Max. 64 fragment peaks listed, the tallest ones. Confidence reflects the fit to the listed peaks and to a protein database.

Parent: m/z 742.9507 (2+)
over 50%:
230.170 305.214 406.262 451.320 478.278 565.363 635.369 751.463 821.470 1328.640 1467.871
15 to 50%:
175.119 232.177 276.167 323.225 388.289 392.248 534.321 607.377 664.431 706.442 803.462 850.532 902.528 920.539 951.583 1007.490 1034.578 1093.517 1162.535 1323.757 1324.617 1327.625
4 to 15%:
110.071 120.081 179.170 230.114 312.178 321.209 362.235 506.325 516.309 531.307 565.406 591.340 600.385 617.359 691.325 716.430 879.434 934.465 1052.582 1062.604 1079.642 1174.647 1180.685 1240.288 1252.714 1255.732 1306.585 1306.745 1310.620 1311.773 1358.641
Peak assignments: 230.114: int(QT), 305.214: tag ion, 406.262: b1, 451.320: y1, 506.325: a2, 516.309: b2-18, 534.321: b2, 565.363: y2, 607.377: a3, 617.359: b3-18, 635.369: b3, 664.431: y3, 716.430: b4-18, 751.463: y4, 803.462: b5-18, 821.470: b5, 850.532: y5, 902.528: b6-18, 920.539: b6, 951.583: y6, 1034.578: b7, 1062.604: y7-17, 1079.642: y7
Ranking:
* (tmtpro)-TQTVSVNK(tmtpro), firm
Calculated mass: 1483.8855 Da
Matched intensity: 48%
Cleavages seen: 7 of 7
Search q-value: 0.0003
Taxon: Mus musculus
Stretches of unproven order: none

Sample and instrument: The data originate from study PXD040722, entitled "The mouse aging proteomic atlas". The sample under study is from Mus musculus. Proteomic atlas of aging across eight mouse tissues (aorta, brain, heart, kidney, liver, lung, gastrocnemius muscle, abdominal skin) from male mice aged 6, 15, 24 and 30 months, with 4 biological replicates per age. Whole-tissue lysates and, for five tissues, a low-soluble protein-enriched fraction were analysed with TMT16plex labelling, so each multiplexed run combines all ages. Conditions of this sample: strain: C57BL/6J; genotype: wild type; mixed in run: ages 6, 15, 24 and 30 months. For digestion, trypsin was used. What were the spectra measured on? Orbitrap Fusion Lumos.